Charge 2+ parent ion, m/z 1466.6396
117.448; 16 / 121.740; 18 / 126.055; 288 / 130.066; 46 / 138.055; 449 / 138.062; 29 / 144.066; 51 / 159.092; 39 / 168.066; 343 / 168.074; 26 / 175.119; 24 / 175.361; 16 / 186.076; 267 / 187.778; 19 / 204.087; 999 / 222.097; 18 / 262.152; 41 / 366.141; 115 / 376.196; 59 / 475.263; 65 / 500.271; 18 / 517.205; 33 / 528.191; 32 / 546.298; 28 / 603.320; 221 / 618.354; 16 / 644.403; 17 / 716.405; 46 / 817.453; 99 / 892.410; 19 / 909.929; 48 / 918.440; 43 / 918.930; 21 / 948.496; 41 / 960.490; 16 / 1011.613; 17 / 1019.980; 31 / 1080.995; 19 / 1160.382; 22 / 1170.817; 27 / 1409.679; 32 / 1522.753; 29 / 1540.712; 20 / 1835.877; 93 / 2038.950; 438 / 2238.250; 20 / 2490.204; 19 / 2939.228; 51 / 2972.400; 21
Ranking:
1) WTNDLGSN(+1095.40)MTIGAVNSR as its M+1 isotope (prob. 0.90)
Modifications: an N-glycan of composition HexNAc3Hex3 on N8
Chemical formula: C118H191N27O57S
Backbone bonds with an ion: 10 of 16
Protein match: Avidin (AVD, P02701)
Protein's organism: Gallus gallus
Precursor neutral mass: 2931.265 Da (M+1 peak)
Fragment assignments:
117.448; 16 unassigned / 121.740; 18 unassigned / 126.055; 288 unassigned / 130.066; 46 unassigned / 138.055; 449 oxonium HexNAc fragment / 138.062; 29 unassigned / 144.066; 51 oxonium HexNAc fragment / 159.092; 39 imm. W / 168.066; 343 oxonium HexNAc-2H2O / 168.074; 26 unassigned / 175.119; 24 y(1) / 175.361; 16 unassigned / 186.076; 267 oxonium HexNAc-H2O / 187.778; 19 unassigned / 204.087; 999 oxonium HexNAc / 222.097; 18 unassigned / 262.152; 41 y(2) / 366.141; 115 oxonium HexHexNAc / 376.196; 59 y(3) / 475.263; 65 y(4) / 500.271; 18 unassigned / 517.205; 33 b(4) / 528.191; 32 oxonium Hex2HexNAc / 546.298; 28 y(5) / 603.320; 221 y(6) / 618.354; 16 unassigned / 644.403; 17 unassigned / 716.405; 46 y(7) / 817.453; 99 y(8) / 892.410; 19 unassigned / 909.929; 48 unassigned / 918.440; 43 Y0^2 / 918.930; 21 unassigned / 948.496; 41 y(9) / 960.490; 16 unassigned / 1011.613; 17 unassigned / 1019.980; 31 Y1^2 / 1080.995; 19 unassigned / 1160.382; 22 unassigned / 1170.817; 27 unassigned / 1409.679; 32 unassigned / 1522.753; 29 unassigned / 1540.712; 20 unassigned / 1835.877; 93 Y0 / 2038.950; 438 Y1 / 2238.250; 20 unassigned / 2490.204; 19 unassigned / 2939.228; 51 unassigned / 2972.400; 21 unassigned

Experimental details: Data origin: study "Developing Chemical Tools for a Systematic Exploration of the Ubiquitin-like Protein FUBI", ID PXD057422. The sample is from Homo sapiens. Sample details: strain: HEK293T; material: cell lysate pulldown; extract: neutravidin affinity pulldown. Enzymatic digestion was performed using trypsin. The instrument was Orbitrap Exploris 480. Where isotope peaks gave a fragment's charge, it was converted to its singly charged m/z.